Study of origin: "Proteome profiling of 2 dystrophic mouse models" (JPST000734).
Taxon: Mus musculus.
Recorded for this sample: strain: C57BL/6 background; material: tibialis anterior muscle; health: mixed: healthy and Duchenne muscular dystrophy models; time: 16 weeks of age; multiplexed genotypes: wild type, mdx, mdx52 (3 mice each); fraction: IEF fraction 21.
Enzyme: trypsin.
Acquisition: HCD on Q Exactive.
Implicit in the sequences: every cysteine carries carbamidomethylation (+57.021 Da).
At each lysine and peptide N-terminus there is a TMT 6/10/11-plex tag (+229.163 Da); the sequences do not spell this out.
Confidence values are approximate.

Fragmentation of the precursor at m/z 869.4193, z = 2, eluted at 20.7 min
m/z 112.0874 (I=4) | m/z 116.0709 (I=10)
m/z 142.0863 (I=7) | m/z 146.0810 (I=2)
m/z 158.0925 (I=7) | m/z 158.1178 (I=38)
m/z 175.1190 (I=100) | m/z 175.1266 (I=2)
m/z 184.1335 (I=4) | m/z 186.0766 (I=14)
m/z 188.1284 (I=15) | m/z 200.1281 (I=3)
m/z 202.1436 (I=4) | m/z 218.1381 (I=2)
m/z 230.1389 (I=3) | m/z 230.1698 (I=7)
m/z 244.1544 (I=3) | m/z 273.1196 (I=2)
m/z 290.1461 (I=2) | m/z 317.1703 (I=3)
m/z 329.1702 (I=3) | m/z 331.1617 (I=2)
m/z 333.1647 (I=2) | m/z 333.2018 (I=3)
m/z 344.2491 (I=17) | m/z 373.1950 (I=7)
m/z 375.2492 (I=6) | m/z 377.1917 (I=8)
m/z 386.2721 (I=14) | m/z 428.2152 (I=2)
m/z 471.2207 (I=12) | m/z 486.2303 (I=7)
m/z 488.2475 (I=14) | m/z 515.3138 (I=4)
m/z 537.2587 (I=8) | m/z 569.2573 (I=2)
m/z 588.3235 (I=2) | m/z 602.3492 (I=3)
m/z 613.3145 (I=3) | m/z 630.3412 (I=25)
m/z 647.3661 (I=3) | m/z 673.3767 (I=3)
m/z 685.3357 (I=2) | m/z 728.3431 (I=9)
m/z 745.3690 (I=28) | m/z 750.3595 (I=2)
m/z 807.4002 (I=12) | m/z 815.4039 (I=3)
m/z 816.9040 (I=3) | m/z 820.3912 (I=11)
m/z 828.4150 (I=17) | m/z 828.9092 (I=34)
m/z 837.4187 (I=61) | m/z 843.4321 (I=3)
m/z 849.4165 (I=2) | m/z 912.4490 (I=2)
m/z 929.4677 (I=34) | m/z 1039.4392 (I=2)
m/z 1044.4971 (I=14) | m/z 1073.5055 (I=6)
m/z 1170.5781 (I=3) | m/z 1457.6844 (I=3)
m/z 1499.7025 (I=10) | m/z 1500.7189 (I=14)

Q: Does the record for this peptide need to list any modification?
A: Yes, oxidation on M8.

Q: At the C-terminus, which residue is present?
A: Arginine, symbol R.

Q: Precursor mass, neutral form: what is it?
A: In daltons, 1736.824, from (m/z − 1.00728) × 2.

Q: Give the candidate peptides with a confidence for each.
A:
#1 REDDTSGM[+15.9949]LPTDR	0.99

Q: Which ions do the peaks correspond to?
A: {"imm. R-NH3": 112.0874, "y1-NH3": 158.0925, "y1": 175.1190, "tag ion": 230.1698, "y2-NH3": 273.1196, "y2": 290.1461, "b1": 386.2721, "y4-NH3": 471.2207, "y4": 488.2475, "b2": 515.3138, "b8++": 569.2573, "a3": 602.3492, "b3-NH3": 613.3145, "b3": 630.3412, "b4-NH3": 728.3431, "b4": 745.3690, "prec-CH4SO++": 837.4187, "y9-CH4SO": 929.4677, "y10-CH4SO": 1044.4971, "b8-CH4SO": 1073.5055}

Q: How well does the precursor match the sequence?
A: Taking 869.4174 as the calculated m/z, the error equals +2.2 ppm.

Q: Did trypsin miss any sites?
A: missed=1; after R1.

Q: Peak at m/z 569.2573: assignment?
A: m/z 569.2573 is labelled b8++, which refers to the first 8 residues (REDDTSGM), charge 2+.

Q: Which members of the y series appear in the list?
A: y1, y2 and y4.